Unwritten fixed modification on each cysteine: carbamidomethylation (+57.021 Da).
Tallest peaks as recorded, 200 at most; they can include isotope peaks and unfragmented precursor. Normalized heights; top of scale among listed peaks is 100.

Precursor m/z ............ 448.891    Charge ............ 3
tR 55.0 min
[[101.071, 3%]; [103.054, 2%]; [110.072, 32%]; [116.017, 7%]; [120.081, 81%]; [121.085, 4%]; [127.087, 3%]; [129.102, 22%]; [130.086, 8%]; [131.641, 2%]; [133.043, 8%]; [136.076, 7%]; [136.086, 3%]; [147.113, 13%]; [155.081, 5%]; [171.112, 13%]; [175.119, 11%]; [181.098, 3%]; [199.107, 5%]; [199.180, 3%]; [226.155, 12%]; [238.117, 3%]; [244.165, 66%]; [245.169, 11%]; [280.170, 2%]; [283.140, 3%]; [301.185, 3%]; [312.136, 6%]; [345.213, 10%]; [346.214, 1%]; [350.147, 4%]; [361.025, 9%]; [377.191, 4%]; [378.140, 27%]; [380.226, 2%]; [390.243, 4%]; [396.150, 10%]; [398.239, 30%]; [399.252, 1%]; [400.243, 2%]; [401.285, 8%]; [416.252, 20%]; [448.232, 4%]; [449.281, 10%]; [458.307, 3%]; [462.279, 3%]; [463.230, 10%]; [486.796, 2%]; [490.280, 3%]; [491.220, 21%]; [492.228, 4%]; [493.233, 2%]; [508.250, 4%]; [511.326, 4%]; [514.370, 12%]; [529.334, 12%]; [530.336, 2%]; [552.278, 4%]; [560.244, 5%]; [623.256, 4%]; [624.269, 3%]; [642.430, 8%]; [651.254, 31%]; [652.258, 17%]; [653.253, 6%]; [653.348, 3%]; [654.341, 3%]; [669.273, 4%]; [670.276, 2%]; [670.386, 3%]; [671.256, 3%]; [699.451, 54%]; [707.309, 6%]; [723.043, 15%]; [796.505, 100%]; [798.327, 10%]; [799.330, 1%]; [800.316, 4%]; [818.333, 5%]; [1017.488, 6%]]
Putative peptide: EEHICFLATPK
P(correct): 99%
Modifications: only the fixed ones | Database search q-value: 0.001 | Source protein: FI06002p (Rcd7, Q9VW08) | Organism: Drosophila melanogaster | Residues whose order the peaks leave open: E1-H3, I4-F6
Ions assigned: 147.113 is y1; 244.165 is y2; 345.213 is y3; 416.252 is y4; 529.334 is y5; 396.150 is b3; 129.102 is y1-H2O; 130.086 is y1-NH3; 226.155 is y2-H2O; 398.239 is y4-H2O; 511.326 is y5-H2O; 378.140 is b3-H2O; 491.220 is b4-H2O; 651.254 is b5-H2O; 798.327 is b6-H2O; 171.112 is internal TP-CO; 181.098 is internal TP-H2O; 199.107 is internal TP; 492.228 is internal CFLA; 110.072 is immonium H; 120.081 is immonium F; 133.043 is immonium C(cam); 121.085 is immonium F+i; 245.169 is y2+i; 346.214 is y3+i; 493.233 is internal CFLA+i; 530.336 is y5+i; 652.258 is b5-H2O+i; 799.330 is b6-H2O+i

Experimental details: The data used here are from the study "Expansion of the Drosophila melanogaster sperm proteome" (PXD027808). The sample derives from Drosophila melanogaster. Proteomic analysis of sperm isolated from seminal vesicles of Drosophila melanogaster males to expand the sperm proteome. Sperm came from 7-day-old virgin and mated males, about 300 males pooled per replicate, with two biological replicates per condition planned. Conditions of this sample: strain: w1118; material: sperm from seminal vesicles; time: 7 days old; medium: cornmeal medium. Protease: trypsin. Spectra from Q Exactive.